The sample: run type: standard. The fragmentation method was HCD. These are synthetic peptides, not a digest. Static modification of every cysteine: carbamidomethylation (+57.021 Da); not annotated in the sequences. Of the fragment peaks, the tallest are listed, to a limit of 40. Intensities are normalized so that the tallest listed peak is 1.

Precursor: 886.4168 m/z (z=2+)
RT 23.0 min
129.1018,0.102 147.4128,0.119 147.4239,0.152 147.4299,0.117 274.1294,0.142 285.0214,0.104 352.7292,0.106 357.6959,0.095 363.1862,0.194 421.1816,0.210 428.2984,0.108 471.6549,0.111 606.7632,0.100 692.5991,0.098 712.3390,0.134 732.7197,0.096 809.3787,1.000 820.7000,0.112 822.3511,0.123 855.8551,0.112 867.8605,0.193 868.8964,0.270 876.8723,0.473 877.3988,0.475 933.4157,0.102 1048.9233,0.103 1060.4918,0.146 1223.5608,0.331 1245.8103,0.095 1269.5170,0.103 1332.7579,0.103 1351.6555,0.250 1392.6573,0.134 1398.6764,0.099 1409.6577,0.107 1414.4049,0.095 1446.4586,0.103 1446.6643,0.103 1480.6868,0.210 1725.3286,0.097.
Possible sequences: {"GPHEKYGYNSYLSEK": "90%"}
Precursor error: -1.3 ppm
Cleavages seen: 6 of 14
Observed mass: 1770.819 Da
Peaks accounted for: 129.10 y1-H2O; 274.13 b3-H2O; 363.19 y3; 421.18 b4; 712.34 b6; 809.38 y13++; 1060.49 y9; 1223.56 y10; 1351.66 y11; 1480.69 y12